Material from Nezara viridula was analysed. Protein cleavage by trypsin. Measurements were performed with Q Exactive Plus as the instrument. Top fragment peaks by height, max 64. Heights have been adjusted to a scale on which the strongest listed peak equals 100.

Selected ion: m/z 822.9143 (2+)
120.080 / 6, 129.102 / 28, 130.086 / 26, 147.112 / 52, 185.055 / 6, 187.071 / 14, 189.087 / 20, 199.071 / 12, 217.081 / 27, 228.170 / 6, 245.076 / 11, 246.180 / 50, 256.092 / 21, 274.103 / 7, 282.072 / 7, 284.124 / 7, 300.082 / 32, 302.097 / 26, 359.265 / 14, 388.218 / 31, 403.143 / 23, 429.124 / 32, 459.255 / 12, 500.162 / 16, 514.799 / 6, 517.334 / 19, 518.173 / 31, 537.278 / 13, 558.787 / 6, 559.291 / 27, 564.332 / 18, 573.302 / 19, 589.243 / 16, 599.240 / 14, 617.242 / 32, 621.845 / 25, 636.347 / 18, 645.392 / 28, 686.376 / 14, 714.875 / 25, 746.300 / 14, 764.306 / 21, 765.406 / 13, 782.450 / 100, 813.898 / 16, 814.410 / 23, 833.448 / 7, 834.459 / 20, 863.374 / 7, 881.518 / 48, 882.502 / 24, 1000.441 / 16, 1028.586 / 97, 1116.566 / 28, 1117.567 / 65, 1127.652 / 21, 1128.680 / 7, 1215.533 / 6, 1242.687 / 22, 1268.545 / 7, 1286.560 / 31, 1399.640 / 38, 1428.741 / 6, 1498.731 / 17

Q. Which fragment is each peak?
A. 120.080 [Imm-F] | 129.102 [y1-H2O] | 130.086 [y1-NH3] | 147.112 [y1] | 187.071 [int(GE)] | 189.087 [a2] | 199.071 [b2-H2O] | 217.081 [b2] | 228.170 [y2-H2O] | 245.076 [int(ED)] | 246.180 [y2] | 256.092 [b3-H2O] | 274.103 [b3] | 302.097 [int(GED)] | 359.265 [y3] | 403.143 [b4] | 500.162 [b5-H2O] | 514.799 [y9 2+] | 517.334 [y5] | 518.173 [b5] | 564.332 [y10 2+] | 589.243 [a6] | 617.242 [b6] | 621.845 [y11 2+] | 645.392 [y6] | 686.376 [y12 2+] | 714.875 [y13 2+] | 746.300 [b7-H2O] | 764.306 [b7] | 765.406 [y14 2+] | 782.450 [y7] | 813.898 [parent-H2O 2+] | 814.410 [parent-NH3 2+] | 863.374 [b8] | 881.518 [y8] | 1000.441 [b9] | 1028.586 [y9] | 1127.652 [y10] | 1215.533 [b11] | 1242.687 [y11] | 1268.545 [b12-H2O] | 1286.560 [b12] | 1399.640 [b13] | 1428.741 [y13] | 1498.731 [b14]

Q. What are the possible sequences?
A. DTGEDVFVHQSAIVK (firm, 99%)

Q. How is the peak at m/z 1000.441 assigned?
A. The annotation at m/z 1000.441 is b9, which stands for the first 9 residues (DTGEDVFVH), charge 1+.